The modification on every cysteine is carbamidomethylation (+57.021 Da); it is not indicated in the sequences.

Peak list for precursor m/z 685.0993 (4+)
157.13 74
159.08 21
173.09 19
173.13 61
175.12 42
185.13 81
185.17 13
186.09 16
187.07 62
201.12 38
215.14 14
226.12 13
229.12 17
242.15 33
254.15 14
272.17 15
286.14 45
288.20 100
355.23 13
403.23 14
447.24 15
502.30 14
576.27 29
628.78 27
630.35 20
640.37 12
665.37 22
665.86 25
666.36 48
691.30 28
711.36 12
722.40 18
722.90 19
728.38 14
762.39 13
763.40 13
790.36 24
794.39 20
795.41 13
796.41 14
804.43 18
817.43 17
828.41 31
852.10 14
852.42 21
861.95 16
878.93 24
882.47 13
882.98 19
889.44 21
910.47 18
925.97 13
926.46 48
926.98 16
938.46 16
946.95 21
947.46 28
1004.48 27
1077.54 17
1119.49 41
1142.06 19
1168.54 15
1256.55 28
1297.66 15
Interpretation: LAATVEFIHTATLLHDDVVDESGQR
P(correct): 0.99
Modified residues: none
Theoretical neutral mass: 2736.3719 Da
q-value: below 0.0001
Protein: Octaprenyl diphosphate synthase (ddsA, Q5LX97)
Protein's organism: Ruegeria pomeroyi
Measured neutral mass: 2736.368 Da
Residues the ladder does not order: L1-A2, A3-T4, V5-I8, H9-L14, S22-Q24
Fragment matches:
mz,ion
157.13,a(2)
175.12,y(1)
185.13,b(2)
447.24,y(4)
576.27,y(5)
628.78,y(11)(2+)
691.30,y(6)
790.36,y(7)
794.39,y(21)(3+)
889.44,y(8)
938.46,y(17)-17(2+)
946.95,y(17)(2+)
1004.48,y(9)
1119.49,y(10)
1256.55,y(11)

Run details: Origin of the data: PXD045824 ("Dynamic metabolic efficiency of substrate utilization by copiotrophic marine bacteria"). Organisms in this study: Alteromonas macleodii and Ruegeria pomeroyi DSS-3. Two copiotrophic marine bacteria, Ruegeria pomeroyi DSS-3 and Alteromonas macleodii MIT1002, were grown in batch culture on glucose, acetate, or both at equal carbon equivalents. Growth, uptake, respiration and gene and protein expression were followed through the growth cycle to understand determinants of bacterial growth and carbon use efficiency. Proteomes of biological triplicates were measured by label-free LC-MS/MS. Sample details: strain: DSS-3; material: cells; medium: acetate. Protease used: trypsin. Which instrument? Orbitrap Fusion.